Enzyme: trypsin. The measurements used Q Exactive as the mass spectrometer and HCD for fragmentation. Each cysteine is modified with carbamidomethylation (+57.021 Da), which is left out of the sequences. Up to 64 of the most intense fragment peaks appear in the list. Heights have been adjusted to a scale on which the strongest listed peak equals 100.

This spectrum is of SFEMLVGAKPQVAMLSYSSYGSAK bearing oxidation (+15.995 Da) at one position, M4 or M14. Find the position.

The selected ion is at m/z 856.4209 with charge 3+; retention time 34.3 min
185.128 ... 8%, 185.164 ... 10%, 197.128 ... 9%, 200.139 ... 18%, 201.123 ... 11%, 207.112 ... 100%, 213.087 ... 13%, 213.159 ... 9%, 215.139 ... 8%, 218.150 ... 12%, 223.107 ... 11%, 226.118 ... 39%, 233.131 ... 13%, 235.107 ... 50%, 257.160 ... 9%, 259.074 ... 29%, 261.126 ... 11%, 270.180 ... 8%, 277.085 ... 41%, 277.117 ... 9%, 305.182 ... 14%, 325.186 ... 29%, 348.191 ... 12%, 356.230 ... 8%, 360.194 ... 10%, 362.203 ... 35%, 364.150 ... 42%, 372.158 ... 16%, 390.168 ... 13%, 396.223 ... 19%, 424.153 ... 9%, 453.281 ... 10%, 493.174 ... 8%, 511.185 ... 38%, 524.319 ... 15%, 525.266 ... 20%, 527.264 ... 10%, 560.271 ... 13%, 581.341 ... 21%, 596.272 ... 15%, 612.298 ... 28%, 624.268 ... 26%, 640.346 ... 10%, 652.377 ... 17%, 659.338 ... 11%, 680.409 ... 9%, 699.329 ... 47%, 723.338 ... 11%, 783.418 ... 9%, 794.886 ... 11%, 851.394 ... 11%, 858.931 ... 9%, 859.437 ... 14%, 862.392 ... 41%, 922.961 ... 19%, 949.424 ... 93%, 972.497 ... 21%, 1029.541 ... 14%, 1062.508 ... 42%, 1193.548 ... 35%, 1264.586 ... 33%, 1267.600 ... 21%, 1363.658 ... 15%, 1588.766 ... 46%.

M4 fits b(4) at 511.185, y(11) at 1193.548 and y(15) at 1588.766; the alternative, M14, fails to. M4 bears the modification, and the peptide is SFEM(+15.99)LVGAKPQVAMLSYSSYGSAK.

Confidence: 99%
What each peak is: LV-CO internal (185.164), y(2)-H2O (200.139), y(2)-NH3 (201.123), a(2) (207.112), LV internal (213.159), y(2) (218.150), PQ internal (226.118), M(+15.99)L-CO internal (233.131), b(2) (235.107), GAK internal (257.160), EM(+15.99)-H2O internal (259.074), M(+15.99)L internal (261.126), LVG internal (270.180), EM(+15.99) internal (277.085), FE internal (277.117), y(3) (305.182), PQV internal (325.186), VGAK internal (356.230), M(+15.99)LV internal (360.194), y(4) (362.203), b(3) (364.150), EM(+15.99)L-H2O internal (372.158), EM(+15.99)L internal (390.168), PQVA internal (396.223), FEM(+15.99) internal (424.153), KPQV internal (453.281), b(4)-H2O (493.174), b(4) (511.185), y(5) (525.266), PQVAM internal (527.264), b(5)-CH4SO (560.271), a(5) (596.272), y(6) (612.298), b(5) (624.268), PQVAML internal (640.346), b(6)-CH4SO (659.338), y(7) (699.329), b(6) (723.338), y(15)++ (794.886), b(8) (851.394), y(16)++ (858.931), y(16)++ isotope (859.437), y(8) (862.392), y(18)++ (922.961), y(9) (949.424), y(19)++ (972.497), y(10) (1062.508), y(11) (1193.548), y(12) (1264.586), y(13) (1363.658), y(15) (1588.766)